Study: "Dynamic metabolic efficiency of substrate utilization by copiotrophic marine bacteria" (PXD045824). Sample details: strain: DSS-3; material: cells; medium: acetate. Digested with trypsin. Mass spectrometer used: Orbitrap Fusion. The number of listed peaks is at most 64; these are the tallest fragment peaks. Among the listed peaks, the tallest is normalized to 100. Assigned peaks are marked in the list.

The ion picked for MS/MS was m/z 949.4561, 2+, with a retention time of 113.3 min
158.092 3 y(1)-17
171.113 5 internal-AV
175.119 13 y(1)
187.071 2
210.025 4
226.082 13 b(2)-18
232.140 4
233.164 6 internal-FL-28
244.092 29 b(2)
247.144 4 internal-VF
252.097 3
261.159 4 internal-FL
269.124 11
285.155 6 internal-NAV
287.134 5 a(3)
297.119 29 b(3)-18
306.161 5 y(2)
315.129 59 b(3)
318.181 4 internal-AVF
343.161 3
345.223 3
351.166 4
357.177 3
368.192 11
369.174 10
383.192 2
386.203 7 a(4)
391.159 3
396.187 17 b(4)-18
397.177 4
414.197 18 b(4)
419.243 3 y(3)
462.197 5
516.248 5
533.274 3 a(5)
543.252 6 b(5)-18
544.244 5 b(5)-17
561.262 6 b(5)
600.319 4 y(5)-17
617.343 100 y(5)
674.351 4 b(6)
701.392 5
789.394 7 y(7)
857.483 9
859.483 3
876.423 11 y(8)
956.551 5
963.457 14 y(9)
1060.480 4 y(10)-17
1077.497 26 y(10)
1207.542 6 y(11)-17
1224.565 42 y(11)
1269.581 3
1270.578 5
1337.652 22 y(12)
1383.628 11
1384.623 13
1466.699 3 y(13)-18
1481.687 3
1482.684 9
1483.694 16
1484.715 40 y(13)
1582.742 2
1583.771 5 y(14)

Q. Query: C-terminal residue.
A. R = arginine.

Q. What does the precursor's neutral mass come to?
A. Applying (m/z − 1.00728) × 2 yields 1896.898 Da.

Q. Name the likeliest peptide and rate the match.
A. ENAVFLFNSSGDPTLMR [99%]

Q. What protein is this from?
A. Beta sliding clamp (dnaN, Q5LWV3, Ruegeria pomeroyi), residues 340 to 356.

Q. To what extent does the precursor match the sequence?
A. Using the theoretical m/z of 949.4593, one obtains an error of -3.3 ppm.